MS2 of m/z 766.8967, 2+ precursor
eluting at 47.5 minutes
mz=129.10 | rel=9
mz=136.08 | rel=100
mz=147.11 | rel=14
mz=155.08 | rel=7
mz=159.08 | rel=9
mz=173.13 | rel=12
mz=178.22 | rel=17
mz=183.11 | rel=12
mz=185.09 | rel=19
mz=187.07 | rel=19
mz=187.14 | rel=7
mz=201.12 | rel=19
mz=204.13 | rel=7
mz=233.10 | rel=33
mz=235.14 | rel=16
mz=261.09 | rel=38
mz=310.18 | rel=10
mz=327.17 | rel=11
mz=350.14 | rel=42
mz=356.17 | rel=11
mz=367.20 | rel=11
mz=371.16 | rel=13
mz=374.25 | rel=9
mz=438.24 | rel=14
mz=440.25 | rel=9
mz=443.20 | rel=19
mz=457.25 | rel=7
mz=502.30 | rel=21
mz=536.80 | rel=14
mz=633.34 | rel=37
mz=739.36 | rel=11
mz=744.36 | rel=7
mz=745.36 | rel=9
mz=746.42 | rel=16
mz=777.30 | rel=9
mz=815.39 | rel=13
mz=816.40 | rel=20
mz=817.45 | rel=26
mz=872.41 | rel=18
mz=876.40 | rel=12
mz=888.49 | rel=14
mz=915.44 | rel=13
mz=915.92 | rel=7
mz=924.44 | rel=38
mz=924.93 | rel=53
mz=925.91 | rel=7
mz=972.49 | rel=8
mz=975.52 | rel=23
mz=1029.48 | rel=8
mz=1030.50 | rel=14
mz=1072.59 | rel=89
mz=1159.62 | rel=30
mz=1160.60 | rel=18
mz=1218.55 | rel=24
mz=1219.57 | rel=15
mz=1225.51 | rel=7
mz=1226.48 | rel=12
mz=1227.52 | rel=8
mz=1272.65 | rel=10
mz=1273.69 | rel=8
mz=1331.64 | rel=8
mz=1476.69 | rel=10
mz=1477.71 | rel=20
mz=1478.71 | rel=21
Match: EMLSPSAAIMGAGLGK [0.99]
Modifications: none
Elemental formula: C65H113N17O21S2
Error: +3.3 ppm
Intensity explained: 36%
Backbone bonds with an ion: 12 of 15
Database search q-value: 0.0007
Precursor neutral mass: 1531.779 Da
Order not fixed by the main ion series: E1-M2, G11-A12, G13-L14
Explained peaks:
1072.59,y12
261.09,b2
633.34,y7
233.10,a2
1159.62,y13
817.45,y9
975.52,y11
502.30,y6
443.20,b4-H2O
746.42,y8
147.11,y1
536.80,y12²⁺
888.49,y10
356.17,b3-H2O
327.17,int(PSAA)
374.25,y4
129.10,y1-H2O
204.13,y2

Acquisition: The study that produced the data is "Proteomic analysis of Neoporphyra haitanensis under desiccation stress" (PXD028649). The sample was prepared from Pyropia haitanensis. The sample: material: thalli; treatment: desiccation to 5% relative water content. Proteins were digested with trypsin. Instrument: Orbitrap Fusion Lumos; fragmentation: HCD.